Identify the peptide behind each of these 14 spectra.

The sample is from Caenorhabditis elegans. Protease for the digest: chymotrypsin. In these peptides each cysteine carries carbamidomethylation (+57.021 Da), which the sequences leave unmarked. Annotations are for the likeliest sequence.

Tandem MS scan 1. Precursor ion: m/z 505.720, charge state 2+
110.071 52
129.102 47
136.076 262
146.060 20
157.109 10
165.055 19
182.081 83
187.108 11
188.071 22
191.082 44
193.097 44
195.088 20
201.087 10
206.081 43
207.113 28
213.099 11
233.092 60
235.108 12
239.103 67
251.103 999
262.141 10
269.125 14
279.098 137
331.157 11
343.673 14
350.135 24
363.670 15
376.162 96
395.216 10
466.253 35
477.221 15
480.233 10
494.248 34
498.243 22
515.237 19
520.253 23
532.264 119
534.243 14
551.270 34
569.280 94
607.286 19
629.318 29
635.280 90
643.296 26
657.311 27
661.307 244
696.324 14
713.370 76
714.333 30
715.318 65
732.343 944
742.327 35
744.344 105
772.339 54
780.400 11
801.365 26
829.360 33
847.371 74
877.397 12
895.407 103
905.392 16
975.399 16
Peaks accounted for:
110.07	imm H
136.08	imm Y
182.08	y1
195.09	int(HG)
201.09	int(AE)
207.11	int(YA-CO)
235.11	int(YA)
239.10	y2
251.10	a2
279.10	b2
331.16	y5²⁺
350.14	b3
376.16	y3
480.23	int(ERHG)
494.25	int(AERH)
515.24	y4-NH3
520.25	int(YAER)
532.26	y4
607.29	a5
635.28	b5
643.30	y5-H2O
661.31	y5
714.33	y6-H2O
715.32	y6-NH3
732.34	y6
744.34	a6
772.34	b6
801.37	a7
829.36	b7
877.40	y7-H2O
895.41	y7
Candidate: DYAERHGY
Chance of being right: 99%
Alternatives: none
Chemical formula: C44H59N13O15; Share of listed intensity explained: 81%; Organism: Caenorhabditis elegans

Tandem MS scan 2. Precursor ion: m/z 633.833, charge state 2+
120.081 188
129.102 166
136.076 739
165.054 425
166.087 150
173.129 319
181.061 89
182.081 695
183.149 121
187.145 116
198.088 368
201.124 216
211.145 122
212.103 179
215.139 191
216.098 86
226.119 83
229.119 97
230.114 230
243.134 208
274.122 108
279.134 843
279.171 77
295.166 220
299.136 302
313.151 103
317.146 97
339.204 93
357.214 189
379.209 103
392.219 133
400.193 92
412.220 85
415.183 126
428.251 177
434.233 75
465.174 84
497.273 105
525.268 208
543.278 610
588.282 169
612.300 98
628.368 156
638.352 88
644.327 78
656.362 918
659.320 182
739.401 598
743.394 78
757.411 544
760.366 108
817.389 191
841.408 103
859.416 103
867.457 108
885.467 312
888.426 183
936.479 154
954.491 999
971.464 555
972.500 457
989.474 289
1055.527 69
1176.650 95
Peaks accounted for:
136.08	imm Y
173.13	int(SI-CO)
182.08	y1
187.15	int(IT-CO)
198.09	int(QS-H2O)
201.12	int(SI)
212.10	int(TQ-H2O)
215.14	int(IT)
216.10	int(QS)
226.12	b2-H2O
229.12	int(DI)
230.11	int(TQ)
295.17	y2
299.14	int(TQS-H2O)
317.15	int(TQS)
339.20	b3-H2O
357.21	b3
379.21	b7²⁺
415.18	int(DIAD)
428.25	b4
434.23	b8-H2O²⁺
525.27	b5-H2O
543.28	b5
628.37	a6
638.35	b6-H2O
656.36	b6
739.40	b7-H2O
757.41	b7
867.46	b8-H2O
885.47	b8
954.49	b9-H2O
972.50	b9
Candidate: KDIADITQSIY
Chance of being right: 99%
Alternatives: none
Chemical formula: C56H91N13O20; Share of listed intensity explained: 64%; Organism: Caenorhabditis elegans

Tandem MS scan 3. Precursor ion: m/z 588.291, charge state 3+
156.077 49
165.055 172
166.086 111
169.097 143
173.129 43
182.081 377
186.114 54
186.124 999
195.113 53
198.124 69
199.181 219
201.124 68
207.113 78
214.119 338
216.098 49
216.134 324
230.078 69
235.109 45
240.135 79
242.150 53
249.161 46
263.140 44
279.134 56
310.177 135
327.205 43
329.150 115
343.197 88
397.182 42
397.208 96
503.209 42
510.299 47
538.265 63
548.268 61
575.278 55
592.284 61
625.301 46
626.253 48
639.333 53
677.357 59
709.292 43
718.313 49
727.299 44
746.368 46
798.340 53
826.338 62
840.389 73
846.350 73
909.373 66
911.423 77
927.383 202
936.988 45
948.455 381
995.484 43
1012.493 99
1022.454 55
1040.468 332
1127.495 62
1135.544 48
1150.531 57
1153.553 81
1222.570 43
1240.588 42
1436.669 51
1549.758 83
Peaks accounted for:
182.08	y1
186.12	a2
214.12	b2
310.18	y2
327.21	b3
397.21	y3
510.30	y4
575.28	y10²⁺
639.33	y5
995.48	y9-NH3
1012.49	y9
1436.67	y13
1549.76	y14
Candidate: NVITADHSNTAEISKY
Chance of being right: 99%
Alternatives: none
Chemical formula: C75H119N21O28; Share of listed intensity explained: 36%; Organism: Caenorhabditis elegans

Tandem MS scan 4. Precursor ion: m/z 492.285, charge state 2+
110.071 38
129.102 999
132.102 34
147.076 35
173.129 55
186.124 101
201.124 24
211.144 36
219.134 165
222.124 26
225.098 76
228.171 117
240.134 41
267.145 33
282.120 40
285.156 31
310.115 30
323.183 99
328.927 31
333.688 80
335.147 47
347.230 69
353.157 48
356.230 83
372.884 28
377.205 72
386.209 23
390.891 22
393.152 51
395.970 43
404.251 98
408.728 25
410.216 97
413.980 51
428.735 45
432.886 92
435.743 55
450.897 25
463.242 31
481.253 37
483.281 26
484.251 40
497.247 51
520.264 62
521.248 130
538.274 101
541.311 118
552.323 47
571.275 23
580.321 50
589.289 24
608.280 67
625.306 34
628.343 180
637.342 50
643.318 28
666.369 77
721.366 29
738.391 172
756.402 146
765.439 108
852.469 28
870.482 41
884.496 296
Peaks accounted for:
110.07	imm H
132.10	y1
201.12	y2-H2O
211.14	b2-NH3
219.13	y2
228.17	b2
282.12	int(SHG)
323.18	int(HGK)
335.15	int(QSH-H2O)
347.23	y3
353.16	int(QSH)
356.23	b3
404.25	y4
410.22	int(SHGK)
481.25	int(KQSH)
483.28	parent-H2O²⁺
541.31	y5
552.32	a5
580.32	b5
628.34	y6
637.34	b6
738.39	y7-H2O
756.40	y7
765.44	b7
852.47	b8
884.50	y8
Candidate: VKQSHGKSL
Chance of being right: 99%
Alternatives: none
Chemical formula: C42H74N14O13; Share of listed intensity explained: 45%

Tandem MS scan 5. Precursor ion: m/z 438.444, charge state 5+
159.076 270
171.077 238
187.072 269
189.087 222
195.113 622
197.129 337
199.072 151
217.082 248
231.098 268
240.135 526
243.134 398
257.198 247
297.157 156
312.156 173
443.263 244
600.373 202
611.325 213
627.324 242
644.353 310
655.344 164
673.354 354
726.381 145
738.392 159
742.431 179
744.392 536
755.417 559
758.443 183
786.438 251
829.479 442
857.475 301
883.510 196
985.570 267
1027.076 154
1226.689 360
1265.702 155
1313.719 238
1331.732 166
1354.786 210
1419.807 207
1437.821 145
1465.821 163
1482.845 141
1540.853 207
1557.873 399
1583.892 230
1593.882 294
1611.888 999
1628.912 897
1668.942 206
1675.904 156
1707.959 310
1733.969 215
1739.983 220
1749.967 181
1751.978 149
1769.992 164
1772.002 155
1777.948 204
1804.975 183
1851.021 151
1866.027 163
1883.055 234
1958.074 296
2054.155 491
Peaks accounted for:
243.13	y2-H2O
443.26	int(GEKK)
726.38	b7-H2O
744.39	b7
829.48	a8
857.48	b8
985.57	b9
1313.72	y11-H2O
1331.73	y11
1465.82	b13-NH3
1482.85	b13
1583.89	a14
1593.88	b14-H2O
1611.89	b14
1739.98	b15
Candidate: AGEKKTEIKQVRNEKTSEL
Chance of being right: 90%
Alternatives: none
Chemical formula: C92H162N28O33; Share of listed intensity explained: 27%; Organism: Caenorhabditis elegans

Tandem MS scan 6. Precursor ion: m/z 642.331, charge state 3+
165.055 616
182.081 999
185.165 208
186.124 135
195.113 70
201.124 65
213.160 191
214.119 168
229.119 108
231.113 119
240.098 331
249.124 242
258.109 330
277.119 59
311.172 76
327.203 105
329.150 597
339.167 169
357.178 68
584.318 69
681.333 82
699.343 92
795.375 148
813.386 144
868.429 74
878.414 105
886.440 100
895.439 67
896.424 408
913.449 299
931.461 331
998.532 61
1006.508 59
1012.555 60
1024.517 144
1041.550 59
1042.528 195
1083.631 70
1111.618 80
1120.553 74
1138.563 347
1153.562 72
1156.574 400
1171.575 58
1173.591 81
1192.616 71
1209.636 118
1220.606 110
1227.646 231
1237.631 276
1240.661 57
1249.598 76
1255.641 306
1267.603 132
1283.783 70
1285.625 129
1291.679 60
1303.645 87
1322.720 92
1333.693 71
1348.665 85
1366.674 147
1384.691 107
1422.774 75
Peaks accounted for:
182.08	y1
185.17	int(VL-CO)
186.12	int(NV-CO)
201.12	int(VE-CO)
213.16	int(VL)
214.12	int(NV)
229.12	int(VE)
240.10	b2-H2O
249.12	int(EF-CO)
258.11	b2
277.12	int(EF)
327.20	int(NVL)
329.15	y2
339.17	b3-H2O
357.18	b3
584.32	b5
681.33	b6-H2O
699.34	b6
795.38	b7-H2O
813.39	b7
896.42	b8-H2O
1024.52	b9-H2O
1042.53	b9
1138.56	b10-H2O
1156.57	b10
1227.65	a11
1237.63	b11-H2O
1255.64	b11
Candidate: EQVARDNTKNVLVEFY
Chance of being right: 99%
Alternatives: none
Chemical formula: C85H133N23O28; Share of listed intensity explained: 62%; Organism: Caenorhabditis elegans

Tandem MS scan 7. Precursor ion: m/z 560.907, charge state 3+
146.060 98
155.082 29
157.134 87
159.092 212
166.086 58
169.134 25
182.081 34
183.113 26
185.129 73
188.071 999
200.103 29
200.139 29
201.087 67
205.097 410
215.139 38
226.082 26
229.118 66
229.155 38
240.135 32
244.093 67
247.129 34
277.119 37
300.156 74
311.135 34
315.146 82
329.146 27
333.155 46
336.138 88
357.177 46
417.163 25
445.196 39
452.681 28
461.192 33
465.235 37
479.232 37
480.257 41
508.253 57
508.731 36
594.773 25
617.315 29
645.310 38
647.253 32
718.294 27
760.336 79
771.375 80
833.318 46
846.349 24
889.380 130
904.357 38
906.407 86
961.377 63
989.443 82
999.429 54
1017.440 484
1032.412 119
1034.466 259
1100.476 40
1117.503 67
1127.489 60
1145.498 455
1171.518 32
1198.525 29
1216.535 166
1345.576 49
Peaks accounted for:
157.13	a2
159.09	imm W
185.13	b2
200.10	int(QA)
201.09	int(AE)
205.10	y1
300.16	b3
311.14	int(QAE-H2O)
329.15	int(QAE)
336.14	y2
445.20	b8²⁺
461.19	y11³⁺
480.26	a5
508.25	b5
617.32	a6
645.31	b6
647.25	y5-NH3
760.34	b7
889.38	b8
904.36	y7-NH3
989.44	a9
999.43	b9-H2O
1017.44	b9
1117.50	a10
1127.49	b10-H2O
1145.50	b10
1198.53	b11-H2O
1216.54	b11
1345.58	b12
Candidate: LADAHHDEQQAEMW
Chance of being right: 99%
Alternatives: none
Chemical formula: C71H101N21O25S; Share of listed intensity explained: 52%

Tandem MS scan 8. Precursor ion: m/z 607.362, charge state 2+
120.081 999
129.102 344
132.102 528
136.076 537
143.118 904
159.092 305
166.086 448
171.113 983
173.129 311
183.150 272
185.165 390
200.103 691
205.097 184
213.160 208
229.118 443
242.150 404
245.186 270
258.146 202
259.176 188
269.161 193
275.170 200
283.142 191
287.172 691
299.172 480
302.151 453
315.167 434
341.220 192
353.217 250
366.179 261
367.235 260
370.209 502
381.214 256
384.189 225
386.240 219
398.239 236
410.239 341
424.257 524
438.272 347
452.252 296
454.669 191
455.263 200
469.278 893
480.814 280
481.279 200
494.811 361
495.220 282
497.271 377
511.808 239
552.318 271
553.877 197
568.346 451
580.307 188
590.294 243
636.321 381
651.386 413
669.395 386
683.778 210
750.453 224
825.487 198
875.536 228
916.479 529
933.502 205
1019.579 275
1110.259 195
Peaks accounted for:
132.10	y1
143.12	a2
171.11	b2
242.15	b3
245.19	y2
258.15	int(TVG)
299.17	int(AQV)
315.17	int(GSGI)
370.21	b4
398.24	int(AQVV)
452.25	b5-NH3
469.28	b5
568.35	b6
651.39	b7-H2O
669.40	b7
750.45	b8-H2O
825.49	b9
Candidate: GIAQVVTVGSGIL
Chance of being right: 99%
Alternatives: none
Chemical formula: C54H96N14O17; Share of listed intensity explained: 34%

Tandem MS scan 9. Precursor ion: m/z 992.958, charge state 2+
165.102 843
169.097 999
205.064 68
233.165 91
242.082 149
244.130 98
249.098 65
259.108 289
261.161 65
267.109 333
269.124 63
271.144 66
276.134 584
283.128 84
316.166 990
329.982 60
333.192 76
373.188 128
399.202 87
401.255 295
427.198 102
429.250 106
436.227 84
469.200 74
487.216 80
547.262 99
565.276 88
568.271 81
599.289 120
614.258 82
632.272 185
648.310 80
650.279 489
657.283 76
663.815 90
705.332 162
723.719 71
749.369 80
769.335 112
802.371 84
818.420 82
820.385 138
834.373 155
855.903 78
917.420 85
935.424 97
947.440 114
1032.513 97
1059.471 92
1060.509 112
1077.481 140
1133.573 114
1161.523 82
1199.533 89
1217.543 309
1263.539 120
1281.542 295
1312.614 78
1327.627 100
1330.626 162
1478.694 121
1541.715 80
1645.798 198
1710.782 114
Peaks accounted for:
259.11	b2-NH3
276.13	b2
283.13	y2
316.17	int(PAF)
373.19	b3
427.20	b4-NH3
429.25	int(PAFI)
632.27	y5-H2O
650.28	y5
802.37	y7-H2O
820.39	y7
1059.47	y10-H2O
1077.48	y10
1217.54	y12-CH4SO
1263.54	y12-H2O
1281.54	y12
1330.63	y13-CH4SO
1645.80	y16-CH4SO
Candidate: FQPAFIGM[+15.9949]EGAGIHETTY
Chance of being right: 90%
Alternatives: none
Chemical formula: C90H129N21O28S; Share of listed intensity explained: 41%; Organism: Caenorhabditis elegans

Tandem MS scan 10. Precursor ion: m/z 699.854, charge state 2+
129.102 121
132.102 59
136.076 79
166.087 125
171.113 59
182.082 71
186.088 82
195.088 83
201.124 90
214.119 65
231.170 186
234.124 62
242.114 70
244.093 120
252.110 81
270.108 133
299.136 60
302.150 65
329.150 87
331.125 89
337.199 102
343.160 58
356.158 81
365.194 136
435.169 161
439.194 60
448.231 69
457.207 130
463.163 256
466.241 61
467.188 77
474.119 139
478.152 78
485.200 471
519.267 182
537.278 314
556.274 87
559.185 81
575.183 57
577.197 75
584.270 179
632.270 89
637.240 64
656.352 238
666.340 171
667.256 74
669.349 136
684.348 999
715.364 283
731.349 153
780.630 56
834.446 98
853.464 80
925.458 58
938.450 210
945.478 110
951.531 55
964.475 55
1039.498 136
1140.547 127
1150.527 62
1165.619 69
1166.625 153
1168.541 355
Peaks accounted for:
132.10	y1
195.09	b2
231.17	y2
242.11	int(PGS)
244.09	int(GGE)
252.11	b3
299.14	int(PGSG)
302.15	int(FPG)
331.13	int(SGGE)
337.20	a4
343.16	int(GGEV)
356.16	int(PGSGG)
365.19	b4
448.23	b5-H2O
466.24	b5
485.20	int(PGSGGE)
519.27	b6-H2O
537.28	b6
656.35	a7
666.34	b7-H2O
684.35	b7
715.36	y8
925.46	b10
1039.50	b12
1140.55	a13
1150.53	b13-H2O
1168.54	b13
Candidate: HGGITAFPGSGGEVL
Chance of being right: 99%
Alternatives: none
Chemical formula: C62H95N17O20; Share of listed intensity explained: 56%; Organism: Caenorhabditis elegans

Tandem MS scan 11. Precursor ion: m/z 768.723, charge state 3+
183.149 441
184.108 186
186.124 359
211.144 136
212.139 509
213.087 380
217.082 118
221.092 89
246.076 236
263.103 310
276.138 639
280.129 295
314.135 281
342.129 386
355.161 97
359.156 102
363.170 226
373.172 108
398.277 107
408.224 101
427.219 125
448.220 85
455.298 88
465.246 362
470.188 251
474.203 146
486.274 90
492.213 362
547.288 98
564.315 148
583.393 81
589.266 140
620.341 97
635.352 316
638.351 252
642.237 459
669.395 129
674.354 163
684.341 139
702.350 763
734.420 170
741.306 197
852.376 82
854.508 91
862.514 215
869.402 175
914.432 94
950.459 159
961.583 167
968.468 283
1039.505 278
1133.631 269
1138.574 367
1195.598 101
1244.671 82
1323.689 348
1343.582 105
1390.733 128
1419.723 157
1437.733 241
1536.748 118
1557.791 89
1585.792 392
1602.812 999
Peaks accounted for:
183.15	int(PI-CO)
186.12	int(GK)
211.14	int(PI)
212.14	b2-CH4SO
213.09	int(PD)
217.08	int(SE)
263.10	y2-NH3
276.14	b2
280.13	y2
314.14	int(SEP)
342.13	int(PDE)
363.17	b3
398.28	int(VKVA)
408.22	y3
427.22	int(SEPI)
448.22	y4-NH3
465.25	y4
470.19	int(PDEQ)
474.20	b4-H2O
492.21	b4
547.29	y5-NH3
564.32	y5
589.27	b5
635.35	y6
638.35	b6-CH4SO
642.24	int(PDEQGD)
674.35	a6
684.34	b6-H2O
702.35	b6
734.42	y7
862.51	y8
914.43	b8
961.58	y9
1133.63	y11
1244.67	y12-NH3
1343.58	b12
1390.73	y13
1585.79	y15-NH3
1602.81	y15
Candidate: M[+15.9949]KSEPIPDEQGDVKVAVGKNF
Chance of being right: 99%
Alternatives: none
Chemical formula: C100H162N26O34S; Share of listed intensity explained: 73%; Organism: Caenorhabditis elegans

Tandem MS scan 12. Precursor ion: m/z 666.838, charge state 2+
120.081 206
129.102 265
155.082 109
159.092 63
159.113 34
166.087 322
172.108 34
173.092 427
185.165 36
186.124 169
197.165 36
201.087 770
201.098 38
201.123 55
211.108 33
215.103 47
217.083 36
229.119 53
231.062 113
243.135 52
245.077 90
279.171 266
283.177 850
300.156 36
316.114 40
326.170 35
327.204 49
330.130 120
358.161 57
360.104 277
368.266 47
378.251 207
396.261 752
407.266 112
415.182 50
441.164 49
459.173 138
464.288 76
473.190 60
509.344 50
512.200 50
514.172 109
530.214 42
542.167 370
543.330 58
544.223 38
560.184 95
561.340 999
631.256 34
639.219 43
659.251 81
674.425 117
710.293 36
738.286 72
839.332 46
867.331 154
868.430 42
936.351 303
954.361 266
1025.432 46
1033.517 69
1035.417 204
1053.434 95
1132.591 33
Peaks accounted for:
120.08	imm F
166.09	y1
173.09	a2
201.09	b2
279.17	y2
283.18	int(PGK)
300.16	b3
330.13	int(VDD)
358.16	int(DEI)
360.10	int(DDE)
396.26	int(IPGK)
407.27	y3
415.18	b4
459.17	int(EVDD)
464.29	y4
473.19	int(DDEI)
512.20	b5-H2O
530.21	b5
561.34	y5
631.26	a6
659.25	b6
674.43	y6
1033.52	y9
1132.59	y10
Candidate: AEVDDEIPGKLF
Chance of being right: 99%
Alternatives: none
Chemical formula: C60H93N13O21; Share of listed intensity explained: 61%; Organism: Caenorhabditis elegans

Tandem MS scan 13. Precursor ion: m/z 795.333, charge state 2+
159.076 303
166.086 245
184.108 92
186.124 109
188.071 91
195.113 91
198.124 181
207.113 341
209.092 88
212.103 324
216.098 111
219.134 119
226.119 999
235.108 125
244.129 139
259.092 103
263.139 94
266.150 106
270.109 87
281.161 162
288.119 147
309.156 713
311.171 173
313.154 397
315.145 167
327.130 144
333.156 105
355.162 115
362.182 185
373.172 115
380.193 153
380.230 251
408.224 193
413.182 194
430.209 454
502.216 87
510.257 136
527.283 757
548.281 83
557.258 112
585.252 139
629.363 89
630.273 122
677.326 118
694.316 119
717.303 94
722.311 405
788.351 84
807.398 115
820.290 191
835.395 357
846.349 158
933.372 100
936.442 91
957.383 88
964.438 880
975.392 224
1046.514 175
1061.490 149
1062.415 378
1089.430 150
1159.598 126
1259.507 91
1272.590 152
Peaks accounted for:
166.09	y1
226.12	b2-H2O
244.13	b2
313.15	y2
355.16	b3-H2O
373.17	b3
502.22	b4
630.27	b5
717.30	b6
846.35	b7
957.38	b8-H2O
975.39	b8
1089.43	b9
1259.51	b11-H2O
Candidate: DKEEQSEENTSFF
Chance of being right: 99%
Alternatives: none
Chemical formula: C67H96N16O29; Share of listed intensity explained: 23%

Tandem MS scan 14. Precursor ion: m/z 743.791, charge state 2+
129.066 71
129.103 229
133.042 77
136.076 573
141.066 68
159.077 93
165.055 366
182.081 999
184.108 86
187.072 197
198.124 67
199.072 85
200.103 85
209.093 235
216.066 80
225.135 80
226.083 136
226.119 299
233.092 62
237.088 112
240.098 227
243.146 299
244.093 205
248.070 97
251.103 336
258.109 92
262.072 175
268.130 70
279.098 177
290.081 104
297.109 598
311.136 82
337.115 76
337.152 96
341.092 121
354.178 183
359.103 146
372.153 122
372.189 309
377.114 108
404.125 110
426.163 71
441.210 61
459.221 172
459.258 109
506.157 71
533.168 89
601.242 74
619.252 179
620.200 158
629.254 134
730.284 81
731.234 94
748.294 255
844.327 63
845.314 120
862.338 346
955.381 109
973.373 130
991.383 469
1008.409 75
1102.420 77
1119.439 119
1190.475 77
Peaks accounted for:
133.04	imm C(cam)
136.08	imm Y
159.08	int(AD-CO)
182.08	y1
187.07	int(AD)
200.10	int(QA)
225.14	b2-H2O
226.08	int(EN-H2O)
226.12	b2-NH3
240.10	int(EQ-H2O)
243.15	b2
244.09	int(EN)
248.07	int(SC)
258.11	int(EQ)
279.10	y2-H2O
290.08	int(CE)
297.11	y2
354.18	b3-H2O
359.10	int(ESC-H2O)
372.15	int(NEQ)
372.19	b3
377.11	int(ESC)
404.13	int(CEN)
441.21	b4-H2O
459.22	b4
506.16	int(ESCE)
533.17	int(CENE)
601.24	b5-H2O
619.25	b5
730.28	b6-H2O
748.29	b6
844.33	b7-H2O
845.31	b7-NH3
862.34	b7
973.37	b8-H2O
991.38	b8
1102.42	b9-NH3
1119.44	b9
1190.48	b10
Candidate: NKESCENEQADY
Chance of being right: 99%
Alternatives: none
Chemical formula: C58H87N17O27S; Share of listed intensity explained: 71%; Organism: Caenorhabditis elegans